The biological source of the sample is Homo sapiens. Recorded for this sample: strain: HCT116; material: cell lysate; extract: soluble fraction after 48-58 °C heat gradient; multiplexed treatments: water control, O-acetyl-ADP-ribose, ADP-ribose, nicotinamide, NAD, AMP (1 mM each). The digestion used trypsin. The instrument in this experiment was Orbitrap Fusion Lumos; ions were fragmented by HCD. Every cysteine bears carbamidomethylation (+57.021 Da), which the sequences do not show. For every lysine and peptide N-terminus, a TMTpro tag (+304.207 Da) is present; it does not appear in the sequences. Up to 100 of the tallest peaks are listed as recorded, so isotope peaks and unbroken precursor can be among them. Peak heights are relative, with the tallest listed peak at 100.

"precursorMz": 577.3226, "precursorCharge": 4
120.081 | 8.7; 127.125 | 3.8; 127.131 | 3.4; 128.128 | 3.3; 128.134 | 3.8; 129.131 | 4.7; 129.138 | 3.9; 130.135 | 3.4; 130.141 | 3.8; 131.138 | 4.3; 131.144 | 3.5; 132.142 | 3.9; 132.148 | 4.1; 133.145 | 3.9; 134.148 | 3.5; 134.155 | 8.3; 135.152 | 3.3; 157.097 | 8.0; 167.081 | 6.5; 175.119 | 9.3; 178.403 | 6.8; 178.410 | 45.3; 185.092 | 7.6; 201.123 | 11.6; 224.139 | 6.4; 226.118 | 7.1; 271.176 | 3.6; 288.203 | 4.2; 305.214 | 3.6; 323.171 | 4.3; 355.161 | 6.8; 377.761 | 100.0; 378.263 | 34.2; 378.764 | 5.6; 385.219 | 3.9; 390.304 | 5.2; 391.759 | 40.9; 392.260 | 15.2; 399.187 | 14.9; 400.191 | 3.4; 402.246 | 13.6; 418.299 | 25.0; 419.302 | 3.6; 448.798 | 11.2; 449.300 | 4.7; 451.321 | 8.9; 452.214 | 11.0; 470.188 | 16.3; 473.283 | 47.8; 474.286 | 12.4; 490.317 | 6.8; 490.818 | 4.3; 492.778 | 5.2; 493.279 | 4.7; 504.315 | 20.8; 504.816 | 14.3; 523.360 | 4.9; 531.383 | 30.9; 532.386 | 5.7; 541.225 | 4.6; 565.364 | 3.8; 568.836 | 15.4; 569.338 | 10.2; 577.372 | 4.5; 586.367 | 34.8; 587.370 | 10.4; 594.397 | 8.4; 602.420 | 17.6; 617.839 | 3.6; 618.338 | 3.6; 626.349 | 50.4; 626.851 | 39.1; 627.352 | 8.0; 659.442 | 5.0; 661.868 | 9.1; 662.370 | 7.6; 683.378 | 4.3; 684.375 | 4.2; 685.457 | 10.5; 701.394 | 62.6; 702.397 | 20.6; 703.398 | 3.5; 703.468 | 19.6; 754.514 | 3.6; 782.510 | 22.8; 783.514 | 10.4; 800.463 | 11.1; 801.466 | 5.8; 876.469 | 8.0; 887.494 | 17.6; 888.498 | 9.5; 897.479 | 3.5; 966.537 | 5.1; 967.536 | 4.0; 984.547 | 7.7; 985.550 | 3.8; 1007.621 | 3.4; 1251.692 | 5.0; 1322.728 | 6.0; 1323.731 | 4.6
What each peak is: 175.119 -> y1; 288.203 -> y2; 402.246 -> y3; 473.283 -> y4; 586.367 -> y5; 701.394 -> y6; 800.463 -> y7; 887.494 -> y8; 984.547 -> y9; 492.778 -> y9²⁺; 418.299 -> b1; 531.383 -> b2; 602.420 -> b3; 685.457 -> b4; 782.510 -> b5; 1007.621 -> b7; 1251.692 -> b9; 1322.728 -> b10; 271.176 -> y2-NH3; 385.219 -> y3-NH3; 683.378 -> y6-H2O; 966.537 -> y9-H2O; 390.304 -> a1; 754.514 -> a5; 323.171 -> internal PPQ; 355.161 -> internal PQE; 399.187 -> internal PSVD; 452.214 -> internal PPQE; 470.188 -> internal PQED; 541.225 -> internal PQEDA; 305.214 -> cleaved tag; 127.125 -> reporter ion; 127.131 -> reporter ion; 128.128 -> reporter ion; 128.134 -> reporter ion; 129.131 -> reporter ion; 129.138 -> reporter ion; 130.135 -> reporter ion; 130.141 -> reporter ion; 131.138 -> reporter ion; 131.144 -> reporter ion; 132.142 -> reporter ion; 132.148 -> reporter ion; 133.145 -> reporter ion; 134.148 -> reporter ion; 134.155 -> reporter ion; 135.152 -> reporter ion; 400.191 -> internal PSVD isotope; 419.302 -> b1 isotope; 474.286 -> y4 isotope; 493.279 -> y9²⁺ isotope; 532.386 -> b2 isotope; 587.370 -> y5 isotope; 702.397 -> y6 isotope; 703.398 -> y6 2nd isotope; 783.514 -> b5 isotope; 801.466 -> y7 isotope; 888.498 -> y8 isotope; 967.536 -> y9-H2O isotope; 985.550 -> y9 isotope; 1323.731 -> b10 isotope
Suggested sequence: ILAT(-18.01)PPQEDAPSVDIANIR (prob. 0.65)
Measured neutral mass: 2305.261 Da